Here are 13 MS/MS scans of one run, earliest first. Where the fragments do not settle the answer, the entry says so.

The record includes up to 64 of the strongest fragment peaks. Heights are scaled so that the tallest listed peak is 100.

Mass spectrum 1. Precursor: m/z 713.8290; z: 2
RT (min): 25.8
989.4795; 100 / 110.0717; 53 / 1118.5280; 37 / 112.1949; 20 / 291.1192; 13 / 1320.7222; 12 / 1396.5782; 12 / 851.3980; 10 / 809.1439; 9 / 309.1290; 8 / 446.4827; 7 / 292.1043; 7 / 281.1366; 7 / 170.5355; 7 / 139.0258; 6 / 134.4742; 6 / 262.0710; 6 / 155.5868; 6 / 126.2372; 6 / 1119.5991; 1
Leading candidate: GNHEGC[Carbamidomethyl]IEQINR
Conf.: about even, 60%
Matched peaks:
110.0717 → Imm-H
281.1366 → a3
291.1192 → b3-H2O
292.1043 → b3-NH3
309.1290 → b3
989.4795 → y8
1118.5280 → y9

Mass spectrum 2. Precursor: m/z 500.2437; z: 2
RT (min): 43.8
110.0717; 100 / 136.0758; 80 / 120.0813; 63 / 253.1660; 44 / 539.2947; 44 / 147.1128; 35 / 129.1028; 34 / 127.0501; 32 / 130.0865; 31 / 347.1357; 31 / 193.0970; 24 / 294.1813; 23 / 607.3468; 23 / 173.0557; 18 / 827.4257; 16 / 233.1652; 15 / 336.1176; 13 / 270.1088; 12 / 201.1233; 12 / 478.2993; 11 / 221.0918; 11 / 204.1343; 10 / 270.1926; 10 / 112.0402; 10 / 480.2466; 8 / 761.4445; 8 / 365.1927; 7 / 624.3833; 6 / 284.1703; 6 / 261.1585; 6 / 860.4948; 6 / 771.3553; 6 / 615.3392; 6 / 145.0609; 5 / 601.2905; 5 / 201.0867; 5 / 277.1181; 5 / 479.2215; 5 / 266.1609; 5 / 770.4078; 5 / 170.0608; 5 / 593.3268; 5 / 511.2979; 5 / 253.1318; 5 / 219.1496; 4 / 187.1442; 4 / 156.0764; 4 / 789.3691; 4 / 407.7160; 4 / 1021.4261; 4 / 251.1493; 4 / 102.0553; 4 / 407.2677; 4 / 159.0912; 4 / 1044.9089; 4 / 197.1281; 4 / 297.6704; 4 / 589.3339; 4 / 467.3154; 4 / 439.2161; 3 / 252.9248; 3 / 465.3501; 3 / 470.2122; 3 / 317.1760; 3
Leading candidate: GDGYEALFK
Conf.: almost certain, 99%
Matched peaks:
102.0553 → Imm-E
120.0813 → Imm-F
129.1028 → y1-H2O
130.0865 → y1-NH3
136.0758 → Imm-Y
145.0609 → a2
147.1128 → y1
173.0557 → b2
294.1813 → y2
336.1176 → int. DGY
407.2677 → y3
478.2993 → y4
589.3339 → y5-H2O
607.3468 → y5
770.4078 → y6
827.4257 → y7
Further peaks fit a co-eluting peptide: RSELDSTLIFEGK, charge 3, m/z 498.93; its peaks: y2 204.1343, y4 480.2466, y5 593.3268, b5 601.2905, b7 789.3691

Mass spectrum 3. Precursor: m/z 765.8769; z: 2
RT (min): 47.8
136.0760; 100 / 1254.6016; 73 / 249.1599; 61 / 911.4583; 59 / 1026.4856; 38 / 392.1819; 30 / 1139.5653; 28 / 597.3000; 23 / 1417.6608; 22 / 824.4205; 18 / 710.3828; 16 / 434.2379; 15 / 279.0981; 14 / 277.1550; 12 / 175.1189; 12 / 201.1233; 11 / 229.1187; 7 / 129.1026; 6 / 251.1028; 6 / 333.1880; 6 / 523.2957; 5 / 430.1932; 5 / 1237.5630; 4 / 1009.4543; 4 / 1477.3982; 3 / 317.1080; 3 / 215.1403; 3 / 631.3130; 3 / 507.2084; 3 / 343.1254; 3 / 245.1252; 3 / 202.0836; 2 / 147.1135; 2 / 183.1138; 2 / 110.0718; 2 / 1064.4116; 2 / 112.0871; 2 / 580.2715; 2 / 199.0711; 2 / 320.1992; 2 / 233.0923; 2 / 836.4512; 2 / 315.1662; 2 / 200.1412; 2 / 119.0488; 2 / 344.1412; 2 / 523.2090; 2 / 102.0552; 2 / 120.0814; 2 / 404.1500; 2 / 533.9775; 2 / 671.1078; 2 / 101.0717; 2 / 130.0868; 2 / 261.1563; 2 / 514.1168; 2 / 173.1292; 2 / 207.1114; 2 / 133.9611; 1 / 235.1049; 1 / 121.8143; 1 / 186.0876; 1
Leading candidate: IYDLDSNLYTASR
Conf.: almost certain, 99%
Matched peaks:
112.0871 → Imm-R-NH3
136.0760 → Imm-Y
175.1189 → y1
201.1233 → int. DL-CO
202.0836 → int. SN
229.1187 → int. DL
245.1252 → y2-NH3
249.1599 → a2
251.1028 → int. YD-CO
277.1550 → b2
279.0981 → int. YD
315.1662 → int. SNL
317.1080 → int. DSN
333.1880 → y3
392.1819 → b3
430.1932 → int. LDSN
434.2379 → y4
507.2084 → int. YDLD
580.2715 → y5-NH3
597.3000 → y5
710.3828 → y6
824.4205 → y7
911.4583 → y8
1009.4543 → y9-NH3
1026.4856 → y9
1139.5653 → y10
1237.5630 → y11-NH3
1254.6016 → y11
1417.6608 → y12

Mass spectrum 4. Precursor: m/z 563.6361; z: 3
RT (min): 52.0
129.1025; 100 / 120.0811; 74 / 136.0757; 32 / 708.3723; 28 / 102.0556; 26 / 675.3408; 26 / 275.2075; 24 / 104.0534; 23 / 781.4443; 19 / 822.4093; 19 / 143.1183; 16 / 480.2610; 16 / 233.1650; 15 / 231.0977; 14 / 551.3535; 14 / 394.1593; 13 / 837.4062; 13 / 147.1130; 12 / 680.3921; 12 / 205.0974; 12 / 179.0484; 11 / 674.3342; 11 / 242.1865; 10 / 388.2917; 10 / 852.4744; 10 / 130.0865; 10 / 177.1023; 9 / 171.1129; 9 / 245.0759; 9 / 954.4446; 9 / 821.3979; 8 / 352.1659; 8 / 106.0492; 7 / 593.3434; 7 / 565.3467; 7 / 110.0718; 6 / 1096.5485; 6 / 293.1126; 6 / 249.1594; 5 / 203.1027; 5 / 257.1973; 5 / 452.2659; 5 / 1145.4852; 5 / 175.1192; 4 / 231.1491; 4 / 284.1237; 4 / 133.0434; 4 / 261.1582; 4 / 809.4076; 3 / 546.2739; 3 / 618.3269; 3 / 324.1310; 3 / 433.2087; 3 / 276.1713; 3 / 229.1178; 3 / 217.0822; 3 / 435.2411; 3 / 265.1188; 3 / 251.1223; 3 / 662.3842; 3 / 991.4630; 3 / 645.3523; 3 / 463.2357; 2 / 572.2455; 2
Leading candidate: KFGFIDEATEYLKK
Conf.: almost certain, 99%
Matched peaks:
102.0556 → Imm-E
120.0811 → Imm-F
129.1025 → y1-H2O
130.0865 → y1-NH3
136.0757 → Imm-Y
147.1130 → y1
257.1973 → y2-H2O
275.2075 → y2
276.1713 → b2
352.1659 → int. FGF
388.2917 → y3
394.1593 → int. TEY
433.2087 → int. GFID
452.2659 → a4
463.2357 → b4-NH3
480.2610 → b4
551.3535 → y4
565.3467 → a5
593.3434 → b5
662.3842 → y5-H2O
680.3921 → y5
708.3723 → b6
781.4443 → y6
837.4062 → b7
852.4744 → y7
1096.5485 → y9

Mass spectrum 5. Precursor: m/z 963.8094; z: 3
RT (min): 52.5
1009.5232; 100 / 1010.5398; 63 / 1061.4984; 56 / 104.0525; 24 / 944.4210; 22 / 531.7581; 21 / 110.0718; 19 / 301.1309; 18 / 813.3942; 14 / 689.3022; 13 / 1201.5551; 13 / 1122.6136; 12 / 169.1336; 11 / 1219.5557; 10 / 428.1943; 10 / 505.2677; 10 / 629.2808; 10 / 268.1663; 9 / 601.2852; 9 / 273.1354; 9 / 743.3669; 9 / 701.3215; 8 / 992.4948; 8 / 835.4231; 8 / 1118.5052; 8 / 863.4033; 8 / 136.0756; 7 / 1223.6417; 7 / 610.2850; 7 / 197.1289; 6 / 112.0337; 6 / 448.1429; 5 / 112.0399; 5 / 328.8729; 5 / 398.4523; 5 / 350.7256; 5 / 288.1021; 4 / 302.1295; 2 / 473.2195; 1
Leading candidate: HYGPAYTTAVGTMSSAATLPVALNC[Carbamidomethyl]AHK
Conf.: highly likely, 90%
Matched peaks:
104.0525 → Imm-M
110.0718 → Imm-H
136.0756 → Imm-Y
169.1336 → int. PV-CO
197.1289 → int. PV
268.1663 → int. PVA
273.1354 → a2
301.1309 → b2
505.2677 → y9^2
601.2852 → b12-H2O^2
610.2850 → b12^2
629.2808 → y5
689.3022 → b6
813.3942 → y7
944.4210 → b9-H2O
992.4948 → y9-NH3
1009.5232 → y9
1061.4984 → b10
1118.5052 → b11
1122.6136 → y10
1201.5551 → b12-H2O
1219.5557 → b12
1223.6417 → y11

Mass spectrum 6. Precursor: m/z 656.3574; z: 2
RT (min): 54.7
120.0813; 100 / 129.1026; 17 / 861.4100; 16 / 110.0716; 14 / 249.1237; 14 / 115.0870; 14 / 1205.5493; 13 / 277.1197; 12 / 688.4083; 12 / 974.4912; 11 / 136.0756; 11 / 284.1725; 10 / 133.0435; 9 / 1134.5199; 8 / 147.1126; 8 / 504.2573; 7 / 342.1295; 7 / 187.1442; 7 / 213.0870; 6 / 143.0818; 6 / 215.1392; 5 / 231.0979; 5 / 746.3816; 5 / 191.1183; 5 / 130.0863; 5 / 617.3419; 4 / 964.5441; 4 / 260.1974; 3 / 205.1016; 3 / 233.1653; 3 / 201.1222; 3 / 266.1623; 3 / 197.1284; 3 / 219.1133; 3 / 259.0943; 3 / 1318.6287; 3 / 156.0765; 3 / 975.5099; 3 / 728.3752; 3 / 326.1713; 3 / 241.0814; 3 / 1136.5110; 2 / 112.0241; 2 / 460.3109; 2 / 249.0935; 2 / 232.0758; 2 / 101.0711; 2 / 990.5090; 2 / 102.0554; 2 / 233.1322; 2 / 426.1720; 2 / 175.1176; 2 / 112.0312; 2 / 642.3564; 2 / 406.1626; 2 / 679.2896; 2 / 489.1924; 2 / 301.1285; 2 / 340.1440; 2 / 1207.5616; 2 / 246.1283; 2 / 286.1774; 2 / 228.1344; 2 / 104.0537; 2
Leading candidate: VTM[Oxidation]LYPMSILK
Conf.: highly likely, 90%
Matched peaks:
104.0537 → Imm-M
129.1026 → y1-H2O
130.0863 → y1-NH3
136.0756 → Imm-Y
147.1126 → y1
201.1222 → b2
260.1974 → y2
460.3109 → y4
688.4083 → y6
964.5441 → y8
Further peaks fit a co-eluting peptide: AAFEETLAC[Carbamidomethyl]IDEIGYHK, charge 3, m/z 656.31; its peaks: b2 143.0818, y2 284.1725, y4 504.2573, y5 617.3419, y6 746.3816, y7 861.4100, y8 974.4912, y9 1134.5199

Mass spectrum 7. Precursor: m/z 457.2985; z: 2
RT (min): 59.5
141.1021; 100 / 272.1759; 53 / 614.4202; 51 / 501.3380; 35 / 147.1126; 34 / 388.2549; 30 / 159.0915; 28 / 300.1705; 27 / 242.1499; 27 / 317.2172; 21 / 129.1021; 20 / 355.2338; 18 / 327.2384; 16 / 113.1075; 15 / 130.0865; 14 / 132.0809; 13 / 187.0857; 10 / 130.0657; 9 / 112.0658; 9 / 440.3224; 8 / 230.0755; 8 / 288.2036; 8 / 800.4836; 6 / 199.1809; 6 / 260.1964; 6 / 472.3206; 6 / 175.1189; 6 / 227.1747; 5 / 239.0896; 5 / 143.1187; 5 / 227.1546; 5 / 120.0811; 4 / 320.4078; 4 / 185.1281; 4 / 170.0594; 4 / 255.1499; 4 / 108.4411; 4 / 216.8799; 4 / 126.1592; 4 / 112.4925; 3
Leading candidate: IWILAGLK
Conf.: almost certain, 99%
Matched peaks:
129.1021 → y1-H2O
130.0865 → y1-NH3
147.1126 → y1
159.0915 → Imm-W
185.1281 → int. LA
199.1809 → int. IL-CO
227.1747 → int. IL
242.1499 → int. LAG
260.1964 → y2
272.1759 → a2
300.1705 → b2
317.2172 → y3
355.2338 → int. ILAG
388.2549 → y4
501.3380 → y5
614.4202 → y6

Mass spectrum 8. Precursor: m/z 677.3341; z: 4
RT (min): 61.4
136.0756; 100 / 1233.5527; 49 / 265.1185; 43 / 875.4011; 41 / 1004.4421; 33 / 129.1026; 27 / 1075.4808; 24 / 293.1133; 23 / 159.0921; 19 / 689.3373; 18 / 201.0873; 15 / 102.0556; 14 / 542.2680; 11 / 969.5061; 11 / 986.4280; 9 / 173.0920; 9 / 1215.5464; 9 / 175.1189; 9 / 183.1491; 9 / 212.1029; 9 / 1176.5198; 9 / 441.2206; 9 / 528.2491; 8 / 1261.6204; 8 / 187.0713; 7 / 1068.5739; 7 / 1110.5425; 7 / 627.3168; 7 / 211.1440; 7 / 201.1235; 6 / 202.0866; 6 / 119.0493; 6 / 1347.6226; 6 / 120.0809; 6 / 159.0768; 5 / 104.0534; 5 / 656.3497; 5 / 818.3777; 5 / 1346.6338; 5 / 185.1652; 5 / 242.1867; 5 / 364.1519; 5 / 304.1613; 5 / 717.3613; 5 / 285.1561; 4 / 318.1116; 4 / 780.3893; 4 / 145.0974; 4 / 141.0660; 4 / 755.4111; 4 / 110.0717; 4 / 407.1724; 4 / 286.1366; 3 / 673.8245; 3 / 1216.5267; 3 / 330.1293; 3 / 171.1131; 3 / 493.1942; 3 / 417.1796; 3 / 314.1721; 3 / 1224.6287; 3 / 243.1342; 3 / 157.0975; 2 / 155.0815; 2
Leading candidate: YEAELKPIMGEVIGTAEGEFTHER
Conf.: almost certain, 99%
Matched peaks:
102.0556 → Imm-E
104.0534 → Imm-M
110.0717 → Imm-H
120.0809 → Imm-F
136.0756 → Imm-Y
141.0660 → int. GT-H2O
145.0974 → int. TA-CO
155.0815 → int. TA-H2O
159.0768 → int. GT
171.1131 → int. IG
173.0920 → int. TA
175.1189 → y1
183.1491 → int. PI-CO
187.0713 → int. GE
201.0873 → int. EA
211.1440 → int. PI
242.1867 → int. LK
243.1342 → int. EL
265.1185 → a2
293.1133 → b2
304.1613 → y2
314.1721 → int. AEL
318.1116 → int. MGE
330.1293 → int. EAE
364.1519 → b3
417.1796 → int. MGEV
441.2206 → y3
493.1942 → b4
528.2491 → int. PIMGE
542.2680 → y4
627.3168 → int. PIMGEV
673.8245 → y12^2
689.3373 → y5
818.3777 → y6
875.4011 → y7
986.4280 → y8-H2O
1004.4421 → y8
1075.4808 → y9
1176.5198 → y10
1215.5464 → y11-H2O
1216.5267 → y11-NH3
1233.5527 → y11
1261.6204 → b11
1346.6338 → y12

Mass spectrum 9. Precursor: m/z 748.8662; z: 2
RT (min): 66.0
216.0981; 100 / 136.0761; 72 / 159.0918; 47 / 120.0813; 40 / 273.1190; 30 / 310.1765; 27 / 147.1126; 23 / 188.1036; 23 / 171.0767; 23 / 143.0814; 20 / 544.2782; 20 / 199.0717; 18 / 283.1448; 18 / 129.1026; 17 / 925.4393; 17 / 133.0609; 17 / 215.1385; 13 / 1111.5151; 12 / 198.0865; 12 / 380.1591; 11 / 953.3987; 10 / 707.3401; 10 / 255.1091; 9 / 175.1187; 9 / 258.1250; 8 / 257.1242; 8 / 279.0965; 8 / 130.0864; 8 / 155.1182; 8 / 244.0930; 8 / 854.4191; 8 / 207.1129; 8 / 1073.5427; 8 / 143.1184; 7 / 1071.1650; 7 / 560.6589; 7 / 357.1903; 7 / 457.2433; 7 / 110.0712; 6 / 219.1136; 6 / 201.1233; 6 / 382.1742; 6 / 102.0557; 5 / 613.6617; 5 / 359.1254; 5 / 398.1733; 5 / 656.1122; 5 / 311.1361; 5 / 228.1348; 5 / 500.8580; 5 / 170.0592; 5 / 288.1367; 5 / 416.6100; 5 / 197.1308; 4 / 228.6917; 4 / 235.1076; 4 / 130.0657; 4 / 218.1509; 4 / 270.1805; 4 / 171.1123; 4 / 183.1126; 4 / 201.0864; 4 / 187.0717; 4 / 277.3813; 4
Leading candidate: NTGLWAFYSFYK
Conf.: almost certain, 99%
Matched peaks:
120.0813 → Imm-F
129.1026 → y1-H2O
130.0864 → y1-NH3
136.0761 → Imm-Y
143.1184 → int. GL-CO
147.1126 → y1
159.0918 → Imm-W
171.1123 → int. GL
188.1036 → a2
198.0865 → b2-H2O
199.0717 → b2-NH3
207.1129 → int. SF-CO
216.0981 → b2
219.1136 → int. AF
235.1076 → int. SF
255.1091 → b3-H2O
258.1250 → int. WA
273.1190 → b3
283.1448 → int. FY-CO
310.1765 → y2
311.1361 → int. FY
357.1903 → int. GLW
380.1591 → int. FYS-H2O
382.1742 → int. AFY
398.1733 → int. FYS
457.2433 → y3
544.2782 → y4
707.3401 → y5
854.4191 → y6
925.4393 → y7
1111.5151 → y8

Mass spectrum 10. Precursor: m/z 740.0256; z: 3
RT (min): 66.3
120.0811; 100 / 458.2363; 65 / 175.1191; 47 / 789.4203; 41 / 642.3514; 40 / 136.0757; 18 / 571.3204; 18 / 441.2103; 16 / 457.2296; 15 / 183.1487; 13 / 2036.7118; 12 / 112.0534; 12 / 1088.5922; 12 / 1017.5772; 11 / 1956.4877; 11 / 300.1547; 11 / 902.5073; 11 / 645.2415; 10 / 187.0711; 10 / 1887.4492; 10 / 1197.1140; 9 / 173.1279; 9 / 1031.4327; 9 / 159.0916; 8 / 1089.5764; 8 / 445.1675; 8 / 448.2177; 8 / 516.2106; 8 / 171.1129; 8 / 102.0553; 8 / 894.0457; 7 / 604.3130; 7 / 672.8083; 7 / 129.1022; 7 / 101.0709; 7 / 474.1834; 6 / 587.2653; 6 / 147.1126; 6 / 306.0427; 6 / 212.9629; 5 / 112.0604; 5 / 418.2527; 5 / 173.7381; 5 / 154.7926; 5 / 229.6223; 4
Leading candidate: IDATDASNQDVADLFAIPADR
Conf.: almost certain, 99%
Matched peaks:
101.0709 → Imm-Q
120.0811 → Imm-F
171.1129 → int. VA
175.1191 → y1
187.0711 → int. DA
229.6223 → y4^2
300.1547 → b3
441.2103 → y4-NH3
445.1675 → int. SNQD
458.2363 → y4
571.3204 → y5
587.2653 → b6
642.3514 → y6
789.4203 → y7
902.5073 → y8
1031.4327 → b10
1088.5922 → y10

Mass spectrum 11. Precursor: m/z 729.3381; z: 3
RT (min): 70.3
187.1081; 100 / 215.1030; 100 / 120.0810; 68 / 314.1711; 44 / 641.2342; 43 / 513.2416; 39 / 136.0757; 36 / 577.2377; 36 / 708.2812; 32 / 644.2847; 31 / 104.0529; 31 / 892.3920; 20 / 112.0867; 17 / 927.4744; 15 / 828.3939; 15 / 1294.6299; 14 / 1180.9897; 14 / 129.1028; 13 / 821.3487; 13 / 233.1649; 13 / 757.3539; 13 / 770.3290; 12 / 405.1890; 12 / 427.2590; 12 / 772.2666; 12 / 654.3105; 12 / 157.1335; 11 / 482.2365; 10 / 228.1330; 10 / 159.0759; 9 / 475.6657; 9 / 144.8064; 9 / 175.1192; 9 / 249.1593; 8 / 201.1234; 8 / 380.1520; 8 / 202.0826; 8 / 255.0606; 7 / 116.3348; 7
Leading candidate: DVVLNSGSEMVVAIMGDM[Oxidation]M[Oxidation]R
Conf.: highly likely, 85%
Matched peaks:
104.0529 → Imm-M
112.0867 → Imm-R-NH3
175.1192 → y1
187.1081 → a2
215.1030 → b2
314.1711 → b3
405.1890 → y3-CH4SO
427.2590 → b4
577.2377 → y5-CH4SO
641.2342 → y5
708.2812 → y6-CH4SO
772.2666 → y6

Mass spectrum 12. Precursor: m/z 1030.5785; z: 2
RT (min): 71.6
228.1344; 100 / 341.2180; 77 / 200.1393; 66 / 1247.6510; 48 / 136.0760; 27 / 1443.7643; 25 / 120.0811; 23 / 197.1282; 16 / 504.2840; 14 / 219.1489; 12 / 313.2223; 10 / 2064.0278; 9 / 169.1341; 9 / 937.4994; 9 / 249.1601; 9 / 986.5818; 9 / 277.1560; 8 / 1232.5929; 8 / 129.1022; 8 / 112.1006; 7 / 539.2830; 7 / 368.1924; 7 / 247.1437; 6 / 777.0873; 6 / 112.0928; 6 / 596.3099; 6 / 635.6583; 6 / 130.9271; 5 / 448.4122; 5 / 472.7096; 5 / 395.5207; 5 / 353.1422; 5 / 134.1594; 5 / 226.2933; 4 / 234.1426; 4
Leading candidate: NILYLPVPVNGVEITGFSK
Conf.: highly likely, 90%
Matched peaks:
120.0811 → Imm-F
129.1022 → y1-H2O
136.0760 → Imm-Y
169.1341 → int. PV-CO
197.1282 → int. PV
200.1393 → a2
228.1344 → b2
234.1426 → y2
249.1601 → int. LY-CO
277.1560 → int. LY
313.2223 → a3
341.2180 → b3
368.1924 → int. PVNG
504.2840 → b4
539.2830 → y5
937.4994 → y9
1247.6510 → y12
1443.7643 → y14

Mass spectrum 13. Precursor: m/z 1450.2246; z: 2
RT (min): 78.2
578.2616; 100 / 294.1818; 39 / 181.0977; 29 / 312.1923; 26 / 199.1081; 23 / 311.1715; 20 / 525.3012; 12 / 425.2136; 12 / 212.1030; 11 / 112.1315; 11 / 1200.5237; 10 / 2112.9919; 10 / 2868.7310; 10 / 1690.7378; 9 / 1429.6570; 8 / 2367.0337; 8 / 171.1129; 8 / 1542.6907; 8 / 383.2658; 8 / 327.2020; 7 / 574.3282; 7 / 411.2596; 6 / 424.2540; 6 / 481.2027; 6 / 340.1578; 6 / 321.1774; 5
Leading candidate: YVPTLVNPNVIFDGGIISGSFMPC[Carbamidomethyl]SSK
Conf.: highly likely, 90%
Matched peaks:
294.1818 → int. PTL-H2O
311.1715 → int. VNP
312.1923 → int. PTL
321.1774 → y3
327.2020 → int. LVN
411.2596 → int. VPTL
424.2540 → int. LVNP
425.2136 → int. VNPN
481.2027 → y4
525.3012 → int. PTLVN
574.3282 → b5
578.2616 → y5
1200.5237 → y11
1542.6907 → y15
2112.9919 → y20

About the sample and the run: Sample details: organism: Treponema pedis; material: cell pellet. Proteins were digested with trypsin. Measurements were performed with Q Exactive as the instrument.